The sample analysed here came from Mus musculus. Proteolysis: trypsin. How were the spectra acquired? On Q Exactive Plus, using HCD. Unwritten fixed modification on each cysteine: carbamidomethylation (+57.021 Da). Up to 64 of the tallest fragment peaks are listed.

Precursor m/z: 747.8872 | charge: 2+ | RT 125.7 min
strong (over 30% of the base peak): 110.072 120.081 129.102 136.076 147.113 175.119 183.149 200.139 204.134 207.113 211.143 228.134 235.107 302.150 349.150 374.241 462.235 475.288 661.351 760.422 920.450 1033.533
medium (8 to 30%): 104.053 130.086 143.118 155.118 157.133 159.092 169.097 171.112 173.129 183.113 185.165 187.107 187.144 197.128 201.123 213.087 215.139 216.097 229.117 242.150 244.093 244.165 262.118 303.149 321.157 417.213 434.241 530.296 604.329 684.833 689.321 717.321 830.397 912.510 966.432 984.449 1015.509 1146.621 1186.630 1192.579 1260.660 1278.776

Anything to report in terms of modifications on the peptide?
The answer is no.

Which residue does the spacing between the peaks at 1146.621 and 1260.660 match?
The observed gap, 114.039, agrees with the residue mass of asparagine (N), 114.043.

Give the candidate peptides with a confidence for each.
SFNILCVGETGIGK, 99%

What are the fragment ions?
147.113 y1, 204.134 y2, 374.241 y4, 475.288 y5, 604.329 y6, 661.351 y7, 760.422 y8, 920.450 y9, 1033.533 y10, 1146.621 y11, 1260.660 y12, 235.107 b2, 349.150 b3, 462.235 b4, 129.102 y1-H2O, 130.086 y1-NH3, 187.107 y2-NH3, 207.113 a2, 321.157 a3, 434.241 a4, 143.118 int GI-CO, 171.112 int GI, 200.139 int NI-CO, 228.134 int NI, 262.118 int FN, 120.081 imm. F

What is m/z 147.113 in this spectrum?
That peak, m/z 147.113, is y1: the last residue (K), charge 1+.

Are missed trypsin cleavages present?
Missed cleavages: none.

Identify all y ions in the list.
y1, y2, y4, y5, y6, y7, y8, y9, y10, y11 and y12.